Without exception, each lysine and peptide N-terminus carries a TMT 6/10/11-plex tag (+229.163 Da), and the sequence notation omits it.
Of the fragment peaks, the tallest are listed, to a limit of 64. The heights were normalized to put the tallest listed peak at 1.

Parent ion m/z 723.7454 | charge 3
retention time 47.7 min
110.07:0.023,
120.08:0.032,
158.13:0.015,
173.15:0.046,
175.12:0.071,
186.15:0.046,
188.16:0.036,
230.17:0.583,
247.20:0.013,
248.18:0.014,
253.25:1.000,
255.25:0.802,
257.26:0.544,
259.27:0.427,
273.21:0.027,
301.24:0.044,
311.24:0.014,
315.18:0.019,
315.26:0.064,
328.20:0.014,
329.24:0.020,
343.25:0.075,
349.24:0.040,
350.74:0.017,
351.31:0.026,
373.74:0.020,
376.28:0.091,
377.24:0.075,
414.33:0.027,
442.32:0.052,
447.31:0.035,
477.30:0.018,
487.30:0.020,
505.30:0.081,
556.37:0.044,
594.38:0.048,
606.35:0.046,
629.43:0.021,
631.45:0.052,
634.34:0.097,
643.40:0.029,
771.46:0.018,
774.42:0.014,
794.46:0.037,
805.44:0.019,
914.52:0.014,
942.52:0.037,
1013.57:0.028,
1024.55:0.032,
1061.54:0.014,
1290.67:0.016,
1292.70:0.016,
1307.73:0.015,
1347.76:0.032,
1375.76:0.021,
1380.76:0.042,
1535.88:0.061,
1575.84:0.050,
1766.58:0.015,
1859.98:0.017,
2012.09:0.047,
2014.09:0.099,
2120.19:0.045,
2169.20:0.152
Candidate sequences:
* FQEPGKTEAEFAK (confidence 90%)
Calculated monoisotopic mass: 2168.2086 Da; Mass error: +2.7 ppm; Share of listed intensity explained: 27%; Backbone bonds with an ion: 8 of 12; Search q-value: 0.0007; Measured neutral mass: 2168.214 Da; Order taken from the database: P4-K6, T7-E8, A9-E10
Fragment ions: 376.28 (y(1)); 447.31 (y(2)); 594.38 (y(3)); 794.46 (y(5)); 1024.55 (y(7)); 1535.88 (y(10)); 377.24 (b(1)); 505.30 (b(2)); 634.34 (b(3)); 1375.76 (b(8)); 1575.84 (b(10)); 349.24 (a(1)); 477.30 (a(2)); 606.35 (a(3)); 1347.76 (a(8)); 2169.20 (parent); 120.08 (Imm-F); 230.17 (whole tag)

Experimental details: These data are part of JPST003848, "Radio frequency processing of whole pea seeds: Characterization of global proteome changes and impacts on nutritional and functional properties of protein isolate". Material from Lathyrus oleraceus subsp. oleraceus was analysed. Recorded for this sample: material: seed protein isolate. Proteolysis: trypsin. The mass spectrometer was Q Exactive.